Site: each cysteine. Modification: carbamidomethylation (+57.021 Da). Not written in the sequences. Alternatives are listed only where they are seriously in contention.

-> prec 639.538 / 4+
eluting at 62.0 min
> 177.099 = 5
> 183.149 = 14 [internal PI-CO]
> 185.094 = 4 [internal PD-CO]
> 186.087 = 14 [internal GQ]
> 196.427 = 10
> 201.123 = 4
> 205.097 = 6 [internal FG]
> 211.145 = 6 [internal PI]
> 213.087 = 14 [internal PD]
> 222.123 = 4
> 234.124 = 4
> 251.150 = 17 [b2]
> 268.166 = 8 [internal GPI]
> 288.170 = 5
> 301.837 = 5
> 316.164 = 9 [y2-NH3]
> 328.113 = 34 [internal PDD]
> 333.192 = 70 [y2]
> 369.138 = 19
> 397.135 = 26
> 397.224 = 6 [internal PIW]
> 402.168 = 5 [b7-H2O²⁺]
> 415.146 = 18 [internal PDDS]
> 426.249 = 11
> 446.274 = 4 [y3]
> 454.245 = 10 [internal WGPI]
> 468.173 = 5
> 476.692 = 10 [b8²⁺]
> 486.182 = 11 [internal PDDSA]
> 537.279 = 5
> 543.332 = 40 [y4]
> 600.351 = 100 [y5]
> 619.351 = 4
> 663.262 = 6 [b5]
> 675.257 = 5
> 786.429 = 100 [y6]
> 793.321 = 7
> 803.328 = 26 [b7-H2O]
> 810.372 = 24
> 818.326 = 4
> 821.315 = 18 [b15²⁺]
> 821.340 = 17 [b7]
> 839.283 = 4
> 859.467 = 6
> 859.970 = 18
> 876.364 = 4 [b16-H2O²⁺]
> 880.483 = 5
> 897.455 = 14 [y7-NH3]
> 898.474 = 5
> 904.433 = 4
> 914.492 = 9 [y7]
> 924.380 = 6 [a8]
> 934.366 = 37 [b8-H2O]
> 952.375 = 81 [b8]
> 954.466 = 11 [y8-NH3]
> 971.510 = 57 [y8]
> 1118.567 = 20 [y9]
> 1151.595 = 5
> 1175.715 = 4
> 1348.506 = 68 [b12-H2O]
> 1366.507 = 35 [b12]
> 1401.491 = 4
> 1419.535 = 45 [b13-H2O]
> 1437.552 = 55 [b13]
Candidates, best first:
1. IHCHDGTMPDDSAFGQWGPIWK | 99%
Elemental formula: C114H159N31O33S2; Intensity explained: 83%; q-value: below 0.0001; Source protein: Methyltransferase (SMACR_09545, A0A8S8ZWZ3); Location: 253-274; Taxon: Sordaria macrospora; Observed mass: 2554.123 Da; Stretches of unproven order: I1-H2, C3-D5, G6-T7, P9-S12, W21-K22

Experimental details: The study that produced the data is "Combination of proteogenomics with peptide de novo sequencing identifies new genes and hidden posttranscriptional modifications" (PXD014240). Source organism: Sordaria macrospora. Recorded for this sample: strain: R19027 (wild type); genotype: wild type; genome: PRJNA391581; material: mycelium; time: 7 days; medium: BMM liquid medium; method: trypsin digestion, pH 8. The digesting enzyme was trypsin.